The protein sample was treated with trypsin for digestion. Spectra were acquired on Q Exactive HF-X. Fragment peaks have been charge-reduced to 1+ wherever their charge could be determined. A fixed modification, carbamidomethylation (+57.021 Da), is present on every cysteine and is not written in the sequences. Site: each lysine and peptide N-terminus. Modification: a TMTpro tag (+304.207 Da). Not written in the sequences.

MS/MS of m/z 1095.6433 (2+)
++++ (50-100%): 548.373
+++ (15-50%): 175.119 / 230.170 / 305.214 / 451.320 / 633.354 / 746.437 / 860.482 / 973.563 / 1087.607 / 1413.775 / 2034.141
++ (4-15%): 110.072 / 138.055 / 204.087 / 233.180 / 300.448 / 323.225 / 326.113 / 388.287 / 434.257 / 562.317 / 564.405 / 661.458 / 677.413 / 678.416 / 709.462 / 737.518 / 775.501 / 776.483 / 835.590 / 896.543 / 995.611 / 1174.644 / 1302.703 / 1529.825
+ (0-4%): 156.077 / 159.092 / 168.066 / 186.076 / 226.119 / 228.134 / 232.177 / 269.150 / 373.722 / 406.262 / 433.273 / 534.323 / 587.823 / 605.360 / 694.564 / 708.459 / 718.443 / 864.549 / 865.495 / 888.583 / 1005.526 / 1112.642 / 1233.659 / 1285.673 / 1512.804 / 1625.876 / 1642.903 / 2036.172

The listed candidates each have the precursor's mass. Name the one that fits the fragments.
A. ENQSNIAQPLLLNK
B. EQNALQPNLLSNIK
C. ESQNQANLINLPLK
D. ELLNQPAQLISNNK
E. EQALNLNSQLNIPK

Answer: E
The b and y ions that match come to 3 for A, 6 for B, 7 for C, 2 for D and 16 for E.

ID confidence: 99%
Fragment assignments:
int. LN	228.134
intact tag	305.214
a(1)	406.262
b(1)	434.257
y(1)	451.320
a(2)	534.323
y(2)	548.373
b(2)	562.317
a(3)	605.360
b(3)	633.354
y(3)	661.458
a(4)	718.443
b(4)	746.437
y(4)	775.501
b(5)	860.482
y(5)	888.583
b(6)	973.563
b(7)	1087.607
b(8)	1174.644
b(9)-NH3	1285.673
b(9)	1302.703
b(11)-NH3	1512.804
b(11)	1529.825
b(12)-NH3	1625.876
b(12)	1642.903